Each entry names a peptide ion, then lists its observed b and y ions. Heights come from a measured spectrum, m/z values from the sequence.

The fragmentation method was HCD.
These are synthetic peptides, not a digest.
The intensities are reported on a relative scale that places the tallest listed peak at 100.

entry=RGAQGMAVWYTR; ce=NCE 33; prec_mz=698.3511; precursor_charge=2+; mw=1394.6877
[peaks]
175.119|100 "y_1"
276.167|11 "y_2"
285.167|4 "b_3"
336.666|6 "b_7 2+"
386.200|10 "b_8 2+"
439.230|9 "y_3"
479.240|8 "b_9 2+"
601.287|6 "b_6"
625.309|13 "y_4"
672.325|18 "b_7"
771.393|61 "b_8"
795.415|9 "y_6"
926.455|5 "y_7"
957.472|40 "b_9"
983.477|14 "y_8"
1120.536|15 "b_10"
1221.583|21 "b_11"
1239.594|30 "y_11"

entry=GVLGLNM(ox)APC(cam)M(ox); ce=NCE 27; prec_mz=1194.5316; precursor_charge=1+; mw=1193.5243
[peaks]
166.053|1 "y_1"
270.181|1 "b_3"
326.084|5 "y_2"
327.203|2 "b_4"
423.137|100 "y_3"
440.287|2 "b_5"
494.174|26 "y_4"
554.330|2 "b_6"
641.209|9 "y_5"
701.365|7 "b_7"
755.252|9 "y_6"
772.402|30 "b_8"
868.336|3 "y_7"
869.455|2 "b_9"
925.358|5 "y_8"
1029.486|3 "b_10"
1038.442|7 "y_9"

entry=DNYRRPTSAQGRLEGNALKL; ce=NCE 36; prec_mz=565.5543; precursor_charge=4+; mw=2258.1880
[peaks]
132.102|30 "y_1"
187.144|2 "y_3 2+"
230.077|3 "b_2"
260.197|41 "y_2"
353.175|12 "b_5 2+"
373.281|2 "y_3"
452.225|1 "b_7 2+"
468.236|3 "b_12 3+"
495.741|2 "b_8 2+"
531.260|3 "b_9 2+"
548.945|10 "b_14 3+"
567.952|15 "b_15 3+"
595.289|3 "b_10 2+"
605.966|69 "b_16 3+"
623.800|2 "b_11 2+"
629.645|100 "b_17 3+"
667.340|79 "b_18 3+"
678.883|2 "y_13 2+"
710.038|16 "b_19 3+"
908.446|3 "b_16 2+"
943.964|8 "b_17 2+"

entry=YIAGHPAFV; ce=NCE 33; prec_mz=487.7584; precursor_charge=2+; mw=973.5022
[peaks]
118.086|25 "y_1"
265.155|46 "y_2"
277.155|29 "b_2"
336.192|5 "y_3"
355.685|2 "b_7 2+"
406.227|13 "y_8 2+"
433.245|100 "y_4"
542.272|19 "b_5"
570.303|11 "y_5"
627.325|9 "y_6"
639.325|2 "b_6"
698.362|96 "y_7"
710.362|9 "b_7"
811.446|21 "y_8"

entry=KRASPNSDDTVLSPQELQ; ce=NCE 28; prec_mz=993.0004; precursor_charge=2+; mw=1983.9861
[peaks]
147.076|21 "y_1"
260.160|12 "y_2"
389.203|4 "y_3"
517.262|6 "y_4"
614.314|100 "y_5"
642.831|5 "b_12 2+"
686.347|11 "b_13 2+"
701.346|42 "y_6"
734.873|5 "b_14 2+"
798.902|22 "b_15 2+"
814.430|10 "y_7"
856.427|12 "b_8"
863.424|84 "b_16 2+"
919.966|92 "b_17 2+"
971.454|24 "b_9"
1072.502|4 "b_10"
1171.570|21 "b_11"
1284.654|34 "b_12"
1371.686|29 "b_13"

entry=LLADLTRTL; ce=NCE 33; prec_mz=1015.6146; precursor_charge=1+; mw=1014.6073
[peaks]
227.175|16 "b_2"
233.150|3 "y_2"
298.213|3 "b_3"
389.251|7 "y_3"
413.239|27 "b_4"
490.298|13 "y_4"
526.324|6 "b_5"
603.382|100 "y_5"
627.371|3 "b_6"
718.409|6 "y_6"
783.472|24 "b_7"
789.446|3 "y_7"
884.520|7 "b_8"
902.531|65 "y_8"

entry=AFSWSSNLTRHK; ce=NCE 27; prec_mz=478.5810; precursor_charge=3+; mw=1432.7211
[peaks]
147.113|10 "y_1"
219.113|15 "b_2"
284.172|1 "y_2"
306.145|3 "b_3"
384.727|1 "y_6 2+"
428.243|3 "y_7 2+"
440.273|1 "y_3"
471.759|18 "y_8 2+"
541.320|4 "y_4"
564.799|17 "y_9 2+"
608.315|100 "y_10 2+"
644.315|1 "b_11 2+"
654.405|1 "y_5"
681.849|9 "y_11 2+"
768.448|2 "y_6"
855.480|2 "y_7"
942.512|6 "y_8"

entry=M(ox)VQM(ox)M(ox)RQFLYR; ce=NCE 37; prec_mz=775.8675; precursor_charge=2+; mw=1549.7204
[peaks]
175.119|100 "y_1"
247.111|9 "b_2"
338.182|20 "y_2"
441.751|13 "y_6 2+"
451.266|13 "y_3"
598.335|20 "y_4"
726.393|26 "y_5"

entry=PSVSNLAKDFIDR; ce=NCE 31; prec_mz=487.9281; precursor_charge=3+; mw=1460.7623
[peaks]
175.119|27 "y_1"
185.092|17 "b_2"
284.160|3 "b_3"
290.146|5 "y_2"
371.193|3 "b_4"
397.214|11 "y_6 2+"
403.230|9 "y_3"
432.732|3 "y_7 2+"
456.743|5 "b_9 2+"
485.235|13 "b_5"
530.277|4 "b_10 2+"
546.296|8 "y_9 2+"
550.298|22 "y_4"
589.812|38 "y_10 2+"
598.320|10 "b_6"
639.346|38 "y_11 2+"
644.333|6 "b_12 2+"
665.325|44 "y_5"
669.357|4 "b_7"
682.862|100 "y_12 2+"
793.420|26 "y_6"
864.457|22 "y_7"
977.541|4 "y_8"
1091.584|3 "y_9"
1178.616|5 "y_10"

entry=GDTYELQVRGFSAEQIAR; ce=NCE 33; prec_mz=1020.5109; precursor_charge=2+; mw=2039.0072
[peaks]
175.119|26 "y_1"
246.156|4 "y_2"
274.103|5 "b_3"
359.240|3 "y_3"
437.167|3 "b_4"
487.299|18 "y_4"
566.209|3 "b_5"
617.339|3 "y_11 2+"
679.293|3 "b_6"
737.910|24 "y_13 2+"
774.410|5 "y_7"
921.479|3 "y_8"
934.487|100 "y_16 2+"
978.500|24 "y_9"
1062.521|8 "b_9"
1424.680|4 "b_13"
1553.723|5 "b_14"

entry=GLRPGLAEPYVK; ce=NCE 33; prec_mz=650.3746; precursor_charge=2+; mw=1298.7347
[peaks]
147.113|57 "y_1"
171.113|10 "b_2"
246.181|36 "y_2"
327.214|19 "b_3"
397.730|18 "b_8 2+"
446.256|21 "b_9 2+"
506.297|25 "y_4"
527.788|9 "b_10 2+"
594.372|7 "b_6"
665.409|15 "b_7"
794.452|100 "b_8"
973.535|7 "y_9"
1054.568|64 "b_10"
1153.636|19 "b_11"